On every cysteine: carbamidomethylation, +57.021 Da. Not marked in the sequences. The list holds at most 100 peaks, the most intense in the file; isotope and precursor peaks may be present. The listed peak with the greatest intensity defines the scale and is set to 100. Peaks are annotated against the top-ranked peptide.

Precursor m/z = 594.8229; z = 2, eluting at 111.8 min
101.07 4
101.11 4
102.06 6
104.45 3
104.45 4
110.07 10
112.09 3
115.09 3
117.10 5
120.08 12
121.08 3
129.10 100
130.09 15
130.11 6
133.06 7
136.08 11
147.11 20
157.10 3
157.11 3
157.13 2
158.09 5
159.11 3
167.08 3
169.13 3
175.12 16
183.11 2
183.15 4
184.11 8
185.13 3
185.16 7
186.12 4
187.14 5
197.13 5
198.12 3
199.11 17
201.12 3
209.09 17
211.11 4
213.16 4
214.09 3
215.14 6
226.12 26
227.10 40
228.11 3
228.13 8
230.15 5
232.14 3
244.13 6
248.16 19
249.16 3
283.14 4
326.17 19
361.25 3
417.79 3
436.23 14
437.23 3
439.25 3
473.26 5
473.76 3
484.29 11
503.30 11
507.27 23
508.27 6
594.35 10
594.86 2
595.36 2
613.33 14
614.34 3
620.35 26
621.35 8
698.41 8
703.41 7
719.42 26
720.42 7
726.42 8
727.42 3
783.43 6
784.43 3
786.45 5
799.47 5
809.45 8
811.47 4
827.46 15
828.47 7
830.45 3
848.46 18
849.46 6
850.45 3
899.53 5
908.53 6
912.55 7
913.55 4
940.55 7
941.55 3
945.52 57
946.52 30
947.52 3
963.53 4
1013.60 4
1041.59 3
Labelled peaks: 175.12 y(1) +R, 232.14 y(2) +G, 436.23 y(4) +GF, 507.27 y(5) +A, 620.35 y(6) +L, 719.42 y(7) +V, 848.46 y(8) +E, 945.52 y(9) +P, 473.26 y(9)²⁺, 244.13 b(2) +DK, 157.11 y(1)-H2O, 158.09 y(1)-NH3, 830.45 y(8)-H2O, 226.12 b(2)-H2O, 227.10 b(2)-NH3, 326.17 int PEV, 439.25 int PEVL, 101.11 immonium K, 102.06 immonium E, 112.09 immonium R-NH3, 120.08 immonium F, 121.08 immonium F+i, 228.11 b(2)-NH3+i, 437.23 y(4)+i, 473.76 y(9)²⁺+i, 508.27 y(5)+i, 621.35 y(6)+i, 720.42 y(7)+i, 849.46 y(8)+i, 946.52 y(9)+i, 947.52 y(9)+2i
What it could be:
#1 DKPEVLAGFGR (99%)
Molecular formula: C53H85N15O16
Precursor mass error: +1.2 ppm
Explained intensity: 43%
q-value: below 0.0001
Residues whose order the peaks leave open: D1-K2, G8-F9

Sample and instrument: The sample analysed here came from Bordetella bronchiseptica. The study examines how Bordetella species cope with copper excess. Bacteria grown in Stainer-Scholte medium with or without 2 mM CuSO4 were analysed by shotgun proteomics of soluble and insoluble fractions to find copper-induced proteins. Sample conditions: material: cells; medium: Stainer-Scholte medium. Proteolysis: trypsin. Note that the instrument was Q Exactive.